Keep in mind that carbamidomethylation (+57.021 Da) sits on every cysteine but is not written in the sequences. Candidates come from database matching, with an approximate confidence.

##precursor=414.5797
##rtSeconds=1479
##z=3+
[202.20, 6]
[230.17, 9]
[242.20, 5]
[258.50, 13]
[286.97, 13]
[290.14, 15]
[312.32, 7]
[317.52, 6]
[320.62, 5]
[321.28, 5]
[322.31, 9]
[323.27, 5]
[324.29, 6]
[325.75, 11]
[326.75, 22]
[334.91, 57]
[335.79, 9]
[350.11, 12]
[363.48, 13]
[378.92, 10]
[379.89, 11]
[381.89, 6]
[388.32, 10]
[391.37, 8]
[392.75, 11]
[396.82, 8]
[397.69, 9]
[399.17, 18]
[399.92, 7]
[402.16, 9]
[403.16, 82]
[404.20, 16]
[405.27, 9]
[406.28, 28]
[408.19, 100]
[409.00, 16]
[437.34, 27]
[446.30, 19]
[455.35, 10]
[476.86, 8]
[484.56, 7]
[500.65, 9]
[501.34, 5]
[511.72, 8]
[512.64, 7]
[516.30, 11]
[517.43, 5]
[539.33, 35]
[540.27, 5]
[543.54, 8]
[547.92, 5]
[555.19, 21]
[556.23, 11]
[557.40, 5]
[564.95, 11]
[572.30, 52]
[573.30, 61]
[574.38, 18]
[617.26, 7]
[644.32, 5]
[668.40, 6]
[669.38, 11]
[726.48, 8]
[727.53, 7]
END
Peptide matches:
1) IKVQEAGLIDR | 99%
PTMs: none
Molecular formula: C54H96N16O17
Error: +2.7 ppm
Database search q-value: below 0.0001
Observed mass: 1240.717 Da
Order not shown by the fragments: V3-E5, D10-R11
Fragment assignments: y3 403.16, y5 573.30, b6^2+ 334.91, y5 M+1 574.38, y3 M+1 404.20, y2 290.14, b6 669.38, y10^2+ 564.95, y4 516.30, b7 726.48, b9^2+ 476.86, b3-NH3 324.29, b2 242.20, y6 644.32, y4 M+1 517.43

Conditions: Species: Eubacterium limosum. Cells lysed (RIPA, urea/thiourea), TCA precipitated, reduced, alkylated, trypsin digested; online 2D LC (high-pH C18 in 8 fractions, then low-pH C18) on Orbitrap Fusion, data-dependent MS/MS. Sample conditions: strain: ATCC 8486; genome: CP019962.1; material: cells; treatment: gamma-butyrobetaine as growth substrate; dose: 50 mM; medium: defined anaerobic low salt medium. The proteins underwent trypsin digestion. Run on Orbitrap Fusion. Low-resolution MS/MS; allow 0.5 m/z on fragment masses.